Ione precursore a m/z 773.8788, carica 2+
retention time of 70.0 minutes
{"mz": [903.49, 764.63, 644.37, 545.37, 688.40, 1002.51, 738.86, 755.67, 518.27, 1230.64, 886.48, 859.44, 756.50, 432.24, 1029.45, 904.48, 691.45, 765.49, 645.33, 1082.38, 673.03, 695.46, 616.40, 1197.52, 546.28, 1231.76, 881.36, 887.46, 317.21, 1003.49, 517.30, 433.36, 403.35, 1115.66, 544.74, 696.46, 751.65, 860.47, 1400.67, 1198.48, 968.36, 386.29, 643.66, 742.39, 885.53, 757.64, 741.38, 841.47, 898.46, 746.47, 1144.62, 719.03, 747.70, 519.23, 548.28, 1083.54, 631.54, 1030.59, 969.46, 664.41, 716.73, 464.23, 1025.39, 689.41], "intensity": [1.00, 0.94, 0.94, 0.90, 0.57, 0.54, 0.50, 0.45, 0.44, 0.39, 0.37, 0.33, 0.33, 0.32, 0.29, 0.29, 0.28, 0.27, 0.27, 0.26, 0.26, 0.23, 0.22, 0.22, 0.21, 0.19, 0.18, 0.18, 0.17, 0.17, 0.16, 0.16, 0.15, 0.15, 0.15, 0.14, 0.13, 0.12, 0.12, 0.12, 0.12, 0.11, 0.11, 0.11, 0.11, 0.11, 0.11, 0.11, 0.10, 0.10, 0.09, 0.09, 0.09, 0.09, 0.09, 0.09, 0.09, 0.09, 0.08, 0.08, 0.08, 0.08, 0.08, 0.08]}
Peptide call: (cam)-VC(cam)DLVQSGIDQGAK, probability 85%
Chemical formula: C63H107N19O24S | Monoisotopic mass: 1545.7457 Da | Precursor error: -1.7 ppm | Explained intensity: 65% | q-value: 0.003 | Measured neutral mass: 1545.743 Da | Stretches of unproven order: V1-C2, Q6-S7, G8-I9, Q11-A13
Interpreted peaks:
- b2, 317.21
- y4-17, 386.29
- y4, 403.35
- b3, 432.24
- a4, 517.30
- y5, 518.27
- y5+i, 519.23
- b4, 545.37
- b4+i, 546.28
- b5, 644.37
- b5+i, 645.33
- y7, 688.40
- y7+i, 689.41
- precursor-18(2+), 764.63
- b7-18, 841.47
- b7, 859.44
- b7+i, 860.47
- y9-18, 885.53
- y9-17, 886.48
- y9-17+i, 887.46
- b8-18, 898.46
- y9, 903.49
- y9+i, 904.48
- y10, 1002.51
- y10+i, 1003.49
- b9, 1029.45
- b9+i, 1030.59
- y11, 1115.66
- b10, 1144.62
- y12, 1230.64
- y12+i, 1231.76
- b13, 1400.67

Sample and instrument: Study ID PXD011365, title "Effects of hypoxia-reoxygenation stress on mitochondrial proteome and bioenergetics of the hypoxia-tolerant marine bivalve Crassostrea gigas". Origin (species): Magallana gigas. Experimental condition: material: gill mitochondria; extract: phosphoprotein-enriched mitochondrial proteins. The enzyme used for digestion was trypsin. The method of fragmentation was CID. Low-resolution MS/MS; allow 0.5 m/z on fragment masses.